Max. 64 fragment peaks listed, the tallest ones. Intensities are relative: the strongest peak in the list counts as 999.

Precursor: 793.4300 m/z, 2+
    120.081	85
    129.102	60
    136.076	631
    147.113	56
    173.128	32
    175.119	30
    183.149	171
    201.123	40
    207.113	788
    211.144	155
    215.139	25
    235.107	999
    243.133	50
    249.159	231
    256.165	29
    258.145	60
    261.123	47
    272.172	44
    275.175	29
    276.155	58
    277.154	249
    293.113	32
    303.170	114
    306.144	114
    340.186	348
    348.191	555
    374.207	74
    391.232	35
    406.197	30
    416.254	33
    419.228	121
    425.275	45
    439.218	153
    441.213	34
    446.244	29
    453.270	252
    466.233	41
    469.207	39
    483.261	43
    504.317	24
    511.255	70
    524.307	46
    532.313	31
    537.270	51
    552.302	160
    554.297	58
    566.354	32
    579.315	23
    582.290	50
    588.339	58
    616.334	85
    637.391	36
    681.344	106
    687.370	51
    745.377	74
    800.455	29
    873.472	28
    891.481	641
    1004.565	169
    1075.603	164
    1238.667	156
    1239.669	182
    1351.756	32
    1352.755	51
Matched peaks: [(129.102, "y1-H2O"), (136.076, "imm Y"), (147.113, "y1"), (183.149, "int(LP-CO)"), (207.113, "a2"), (211.144, "int(LP)"), (215.139, "int(IE-CO)"), (235.107, "b2"), (243.133, "int(IE)"), (249.159, "int(YL-CO)"), (258.145, "y2-H2O"), (276.155, "y2"), (277.154, "int(YL)"), (293.113, "int(YE)"), (340.186, "int(PIE)"), (348.191, "b3"), (406.197, "int(ELY)"), (439.218, "y3"), (446.244, "y7^2"), (453.270, "int(LPIE)"), (483.261, "a4"), (511.255, "b4"), (552.302, "y4"), (554.297, "a5"), (582.290, "b5"), (616.334, "int(PIELY)"), (681.344, "y5"), (745.377, "int(PIELYE)"), (873.472, "y7-H2O"), (891.481, "y7"), (1004.565, "y8"), (1075.603, "y9"), (1238.667, "y10"), (1239.669, "y10 13C"), (1351.756, "y11"), (1352.755, "y11 13C")]
Call: AYLYALPIELYEK
ID confidence: 99%
Mods: none
Formula: C78H116N14O21
Backbone bonds with an ion: 10 of 12
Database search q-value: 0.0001
Protein: Acetate kinase (ackA, B5Y7W0)
Species: Coprothermobacter proteolyticus
Stretches of unproven order: A1-Y2, P7-I8

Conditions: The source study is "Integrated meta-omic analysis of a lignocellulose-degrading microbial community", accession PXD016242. Conditions of this sample: organism: SEM1b microbial consortium (Ruminiclostridium thermocellum, Coprothermobacter proteolyticus, Methanothermobacter thermautotrophicus and others); material: cells from culture; medium: spruce cellulose medium; time: 13 h. The protease here was trypsin. How were the spectra acquired? On Q Exactive, using HCD.